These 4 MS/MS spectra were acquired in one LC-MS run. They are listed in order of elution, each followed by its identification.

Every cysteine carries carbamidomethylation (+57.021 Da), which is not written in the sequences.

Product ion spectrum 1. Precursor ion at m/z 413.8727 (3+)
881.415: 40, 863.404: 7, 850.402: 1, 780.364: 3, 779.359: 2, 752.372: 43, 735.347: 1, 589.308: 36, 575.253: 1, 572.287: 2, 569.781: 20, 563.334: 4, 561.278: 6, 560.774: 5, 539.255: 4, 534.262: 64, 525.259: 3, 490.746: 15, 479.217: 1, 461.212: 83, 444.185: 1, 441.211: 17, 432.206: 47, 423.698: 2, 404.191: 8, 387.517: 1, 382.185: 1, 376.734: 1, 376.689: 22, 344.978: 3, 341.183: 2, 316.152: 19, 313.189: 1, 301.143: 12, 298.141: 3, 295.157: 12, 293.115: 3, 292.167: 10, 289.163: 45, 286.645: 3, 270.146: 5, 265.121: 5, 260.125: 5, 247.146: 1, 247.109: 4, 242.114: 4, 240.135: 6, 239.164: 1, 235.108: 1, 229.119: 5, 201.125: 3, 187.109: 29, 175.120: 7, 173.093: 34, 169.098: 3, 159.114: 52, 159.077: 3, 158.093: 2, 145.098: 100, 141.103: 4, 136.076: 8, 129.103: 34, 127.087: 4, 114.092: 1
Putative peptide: TASVEYKGDGGR, probability 99%
Identified fragments:
- immonium Y, 136.076
- a(2), 145.098
- y(1)-NH3, 158.093
- int(AS), 159.077
- int(SV-CO), 159.114
- int(SV-H2O), 169.098
- b(2), 173.093
- y(1), 175.120
- int(SV), 187.109
- int(VE-CO), 201.125
- int(VE), 229.119
- b(3)-H2O, 242.114
- b(3), 260.125
- int(EY-CO), 265.121
- y(6)-NH3^2, 286.645
- y(3), 289.163
- int(YK), 292.167
- int(EY), 293.115
- y(6)^2, 295.157
- int(SVE-H2O), 298.141
- int(SVE), 316.152
- b(4)-H2O, 341.183
- y(7)^2, 376.689
- y(4), 404.191
- y(8)-H2O^2, 432.206
- y(8)^2, 441.211
- y(5)-NH3, 444.185
- y(5), 461.212
- int(SVEY), 479.217
- y(9)^2, 490.746
- y(10)-H2O^2, 525.259
- y(10)^2, 534.262
- y(11)-H2O^2, 560.774
- y(11)-H2O^2 13C, 561.278
- y(11)^2, 569.781
- y(6)-NH3, 572.287
- y(6), 589.308
- y(7)-NH3, 735.347
- y(7), 752.372
- y(8)-H2O, 863.404
- y(8), 881.415

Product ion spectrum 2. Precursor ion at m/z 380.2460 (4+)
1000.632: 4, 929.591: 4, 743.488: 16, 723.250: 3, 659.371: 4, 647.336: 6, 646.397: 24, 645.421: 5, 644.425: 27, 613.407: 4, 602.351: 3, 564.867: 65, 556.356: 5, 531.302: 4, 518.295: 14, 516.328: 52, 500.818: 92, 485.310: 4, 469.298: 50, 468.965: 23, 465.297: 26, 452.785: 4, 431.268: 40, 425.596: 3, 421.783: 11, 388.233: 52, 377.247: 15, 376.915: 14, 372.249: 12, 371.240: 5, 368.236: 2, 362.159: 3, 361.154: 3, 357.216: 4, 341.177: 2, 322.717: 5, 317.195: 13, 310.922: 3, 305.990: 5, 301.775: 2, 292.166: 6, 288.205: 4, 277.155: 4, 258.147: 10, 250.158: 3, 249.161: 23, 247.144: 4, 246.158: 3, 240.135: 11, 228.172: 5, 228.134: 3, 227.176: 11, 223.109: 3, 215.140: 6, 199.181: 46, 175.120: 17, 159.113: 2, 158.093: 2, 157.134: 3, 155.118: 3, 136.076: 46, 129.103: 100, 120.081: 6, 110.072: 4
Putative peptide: LLYKASVVKKAAAR, probability 99%
Identified fragments:
- immonium Y, 136.076
- y(1)-NH3, 158.093
- y(1), 175.120
- a(2), 199.181
- b(2), 227.176
- int(VK), 228.172
- int(ASV-H2O), 240.135
- y(2), 246.158
- int(LY-CO), 249.161
- y(5)-NH3^2, 250.158
- int(ASV), 258.147
- int(LY), 277.155
- int(YK), 292.166
- y(3), 317.195
- y(6)^2, 322.717
- int(ASVV), 357.216
- y(7)^2, 372.249
- y(11)^3, 376.915
- y(11)^3 13C, 377.247
- y(4), 388.233
- y(8)^2, 421.783
- y(12)^3, 431.268
- y(9)^2, 465.297
- y(13)^3, 468.965
- y(10)^2, 500.818
- y(5), 516.328
- y(11)-NH3^2, 556.356
- y(11)^2, 564.867
- y(6), 644.425
- y(12)^2, 646.397
- b(6)-NH3, 659.371
- y(7), 743.488
- y(9), 929.591
- y(10), 1000.632

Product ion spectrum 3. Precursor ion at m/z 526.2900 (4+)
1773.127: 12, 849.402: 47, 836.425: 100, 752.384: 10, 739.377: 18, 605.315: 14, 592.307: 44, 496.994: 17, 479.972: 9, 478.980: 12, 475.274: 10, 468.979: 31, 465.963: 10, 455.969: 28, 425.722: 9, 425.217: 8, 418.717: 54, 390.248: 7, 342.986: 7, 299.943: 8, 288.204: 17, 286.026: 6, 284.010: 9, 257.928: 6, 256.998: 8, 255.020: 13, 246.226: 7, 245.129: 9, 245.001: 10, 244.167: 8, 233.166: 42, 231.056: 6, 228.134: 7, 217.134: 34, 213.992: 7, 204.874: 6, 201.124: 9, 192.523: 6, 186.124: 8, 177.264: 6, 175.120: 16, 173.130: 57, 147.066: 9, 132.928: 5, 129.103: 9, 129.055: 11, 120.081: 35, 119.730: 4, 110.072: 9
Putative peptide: LFDSHKLVLNVPFSDSKR, probability 90%
Identified fragments:
- immonium H, 110.072
- immonium F, 120.081
- y(1), 175.120
- a(2), 233.166
- y(3), 390.248
- y(7)^2, 418.717
- y(5), 592.307
- y(6), 739.377
- y(7), 836.425

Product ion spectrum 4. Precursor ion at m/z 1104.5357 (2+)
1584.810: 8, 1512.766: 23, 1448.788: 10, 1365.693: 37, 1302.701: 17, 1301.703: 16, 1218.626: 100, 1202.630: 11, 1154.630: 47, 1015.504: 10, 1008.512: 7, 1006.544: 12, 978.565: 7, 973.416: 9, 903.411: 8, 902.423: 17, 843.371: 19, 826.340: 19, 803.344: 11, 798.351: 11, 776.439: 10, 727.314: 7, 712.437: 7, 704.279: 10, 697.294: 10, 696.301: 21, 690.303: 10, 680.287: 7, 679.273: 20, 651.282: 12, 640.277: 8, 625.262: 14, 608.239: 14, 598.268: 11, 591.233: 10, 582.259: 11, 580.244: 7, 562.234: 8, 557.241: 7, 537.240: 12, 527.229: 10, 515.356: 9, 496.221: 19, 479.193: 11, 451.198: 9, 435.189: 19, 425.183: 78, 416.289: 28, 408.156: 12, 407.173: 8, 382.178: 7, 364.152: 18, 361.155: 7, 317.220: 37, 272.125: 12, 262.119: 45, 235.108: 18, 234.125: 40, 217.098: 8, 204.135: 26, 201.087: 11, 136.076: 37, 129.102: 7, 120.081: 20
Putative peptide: NFYAEAFFPDMVNM(ox)VVLGK, probability 95%; alternatively NFYAEAFFPDM(ox)VNMVVLGK, probability 5%
The doubt is over which residue is modified.
Identified fragments (top candidate):
- immonium F, 120.081
- y(1)-H2O, 129.102
- immonium Y, 136.076
- int(AE), 201.087
- y(2), 204.135
- a(2), 234.125
- int(YA), 235.108
- b(2), 262.119
- int(AEA), 272.125
- y(3), 317.220
- int(VNM(ox)), 361.155
- int(YAE), 364.152
- int(FYA), 382.178
- b(3)-H2O, 407.173
- b(3)-NH3, 408.156
- y(4), 416.289
- b(3), 425.183
- int(YAEA), 435.189
- b(4)-NH3, 479.193
- b(4), 496.221
- y(5), 515.356
- int(PDMVN), 557.241
- b(5)-NH3, 608.239
- b(5), 625.262
- b(6)-NH3, 679.273
- b(6), 696.301
- int(PDMVNM(ox)), 704.279
- y(7)-CH4SO, 712.437
- y(7), 776.439
- b(7)-NH3, 826.340
- b(7), 843.371
- b(8)-NH3, 973.416
- y(9), 1006.544
- y(11)-CH4SO, 1154.630
- y(11), 1218.626
- y(12)-CH4SO, 1301.703
- y(12)-CH4SO 13C, 1302.701
- y(12), 1365.693
- y(13), 1512.766

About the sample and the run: The sample originates from Homo sapiens. enzyme=trypsin. Precursor fragmentation: HCD.